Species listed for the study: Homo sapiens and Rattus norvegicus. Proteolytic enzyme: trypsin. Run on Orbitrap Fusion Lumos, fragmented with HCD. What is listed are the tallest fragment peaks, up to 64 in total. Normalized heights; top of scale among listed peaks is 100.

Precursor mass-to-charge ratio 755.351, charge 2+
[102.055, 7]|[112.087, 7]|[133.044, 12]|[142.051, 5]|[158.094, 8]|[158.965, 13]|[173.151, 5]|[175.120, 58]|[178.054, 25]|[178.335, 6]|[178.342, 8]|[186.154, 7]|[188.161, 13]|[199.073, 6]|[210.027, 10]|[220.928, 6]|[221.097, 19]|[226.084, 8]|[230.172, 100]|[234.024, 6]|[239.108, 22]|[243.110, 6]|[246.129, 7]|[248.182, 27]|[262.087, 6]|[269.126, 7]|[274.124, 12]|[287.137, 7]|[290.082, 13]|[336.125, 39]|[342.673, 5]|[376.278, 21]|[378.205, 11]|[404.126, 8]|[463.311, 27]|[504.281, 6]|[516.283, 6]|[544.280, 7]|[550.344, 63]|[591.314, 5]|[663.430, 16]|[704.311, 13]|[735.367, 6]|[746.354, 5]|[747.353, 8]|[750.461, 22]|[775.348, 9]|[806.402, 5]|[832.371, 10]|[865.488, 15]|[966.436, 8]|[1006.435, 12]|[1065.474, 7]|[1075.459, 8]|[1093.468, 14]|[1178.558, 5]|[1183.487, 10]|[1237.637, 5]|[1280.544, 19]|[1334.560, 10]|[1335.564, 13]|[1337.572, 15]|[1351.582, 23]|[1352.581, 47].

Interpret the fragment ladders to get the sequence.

Precursor at m/z 755.351 and 2+, hence neutral mass 1508.687 Da.

The y series goes from the C-terminus, and its starting value is water plus a proton (19.018):
y1 175.120: +156.102 = R
y 504.281: +329.161 = residues left unassigned
y 591.314: +87.033 = S
y 735.367: +144.053 = a gap, perhaps G + S
y 806.402: +71.035 = A
y 966.436: +160.034 = C(+57.02)
y 1183.487: +217.051 = a gap, perhaps C(+57.02) + G
Remainder from the last y ion to MH+: 326.21 = P with the terminal +229.16

Start at 1.007 (a proton) and follow the b series from the N-terminus:
b 544.280: +543.273 = residues left unassigned
b 704.311: +160.031 = C(+57.02)
b 775.348: +71.037 = A
b 832.371: +57.023 = G
b 1006.435: +174.064 = maybe S + S
b 1093.468: +87.033 = S
(MH+ - H2O) less the final b ion: 398.22 = residues left unassigned

Given the precursor mass, the b ion at 832.371 and the y ion at 591.314 break bonds that are 87.02 apart: S
Given the precursor mass, the b ion at 1093.468 and the y ion at 175.120 break bonds that are 242.11 apart: a gap, perhaps E + L/I, or N + Q

Result: [TMT6plex]-P[217.051 Da]C[Carbamidomethyl]AGSSS[242.11 Da]R, incomplete where a mass is shown.

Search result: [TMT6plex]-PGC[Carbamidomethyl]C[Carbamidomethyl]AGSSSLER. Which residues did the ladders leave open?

217.051: GC[Carbamidomethyl], 217.052 by calculation
242.11: LE, 242.127 by calculation
Its calculated mass is 1508.691 Da, and the precursor gives 1508.687.

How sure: 0.99
Peak labels: {"y1": 175.120, "y4": 504.281, "y5": 591.314, "y7": 735.367, "y8": 806.402, "y9": 966.436, "y11": 1183.487, "b3": 544.280, "b4": 704.311, "b5": 775.348, "b6": 832.371, "b8": 1006.435, "b9": 1093.468, "y1-NH3": 158.094, "y2-NH3": 287.137, "b9-H2O": 1075.459, "a3": 516.283, "a5": 747.353, "a9": 1065.474, "p-H2O^2+": 746.354, "E immonium": 102.055, "R-NH3 immonium": 112.087, "C(cam) immonium": 133.044, "whole tag": 230.172}